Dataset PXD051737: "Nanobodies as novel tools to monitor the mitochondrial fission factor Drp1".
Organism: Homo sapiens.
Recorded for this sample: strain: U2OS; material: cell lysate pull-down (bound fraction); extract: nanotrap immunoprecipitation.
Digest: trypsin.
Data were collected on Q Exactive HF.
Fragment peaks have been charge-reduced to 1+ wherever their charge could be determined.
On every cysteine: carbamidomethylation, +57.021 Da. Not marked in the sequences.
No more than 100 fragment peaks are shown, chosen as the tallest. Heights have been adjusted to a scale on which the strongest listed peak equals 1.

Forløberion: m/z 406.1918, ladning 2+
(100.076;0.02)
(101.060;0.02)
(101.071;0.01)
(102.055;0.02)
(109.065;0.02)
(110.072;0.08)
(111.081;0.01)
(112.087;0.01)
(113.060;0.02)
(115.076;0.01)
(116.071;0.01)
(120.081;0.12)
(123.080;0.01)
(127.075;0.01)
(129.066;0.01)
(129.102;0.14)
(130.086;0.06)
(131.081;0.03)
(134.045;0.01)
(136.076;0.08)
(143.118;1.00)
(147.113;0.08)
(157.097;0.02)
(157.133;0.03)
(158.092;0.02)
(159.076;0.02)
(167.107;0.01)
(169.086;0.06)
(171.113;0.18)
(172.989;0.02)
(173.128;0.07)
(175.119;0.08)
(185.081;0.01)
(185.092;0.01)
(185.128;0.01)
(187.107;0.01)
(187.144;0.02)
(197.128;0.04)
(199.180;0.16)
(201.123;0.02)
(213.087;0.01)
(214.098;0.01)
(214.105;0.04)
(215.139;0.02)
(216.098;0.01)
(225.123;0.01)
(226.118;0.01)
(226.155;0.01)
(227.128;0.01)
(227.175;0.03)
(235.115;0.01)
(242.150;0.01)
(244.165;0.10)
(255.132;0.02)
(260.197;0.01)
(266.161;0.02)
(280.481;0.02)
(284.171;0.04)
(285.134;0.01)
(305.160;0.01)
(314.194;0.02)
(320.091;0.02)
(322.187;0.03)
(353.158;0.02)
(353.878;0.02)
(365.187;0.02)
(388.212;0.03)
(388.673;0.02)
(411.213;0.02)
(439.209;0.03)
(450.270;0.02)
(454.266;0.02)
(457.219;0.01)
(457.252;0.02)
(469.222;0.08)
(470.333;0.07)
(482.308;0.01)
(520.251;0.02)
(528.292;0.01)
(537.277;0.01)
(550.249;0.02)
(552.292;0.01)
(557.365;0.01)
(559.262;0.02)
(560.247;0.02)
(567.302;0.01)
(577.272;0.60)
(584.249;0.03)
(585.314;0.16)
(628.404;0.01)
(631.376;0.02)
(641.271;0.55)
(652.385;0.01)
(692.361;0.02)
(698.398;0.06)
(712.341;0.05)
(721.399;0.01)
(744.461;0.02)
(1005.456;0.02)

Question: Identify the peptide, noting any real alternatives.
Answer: GLGDM(ox)FR
Chance of being right: 0.99
Alternatives: none close

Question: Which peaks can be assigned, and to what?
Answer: y1 at 175.119, y2 at 322.187, y3 at 469.222, y4 at 584.249, y5 at 641.271, b2 at 171.113, y1-NH3 at 158.092, y2-NH3 at 305.160, y4-CH4SO at 520.251, y5-CH4SO at 577.272, a2 at 143.118, internal-GDM(ox) at 320.091, R-NH3 immonium at 112.087, F immonium at 120.081

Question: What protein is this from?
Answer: Partitioning defective 3 homolog (PARD3, Q8TEW0), residues 1019 to 1025.

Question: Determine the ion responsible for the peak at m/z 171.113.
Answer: The peak at m/z 171.113 belongs to b2, i.e. the first 2 residues (GL), charge 1+.

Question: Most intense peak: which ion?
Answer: The peak at m/z 143.118 is a2: the first 2 residues (GL), charge 1+, minus CO.

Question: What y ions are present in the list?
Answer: y1, y2, y3, y4 and y5.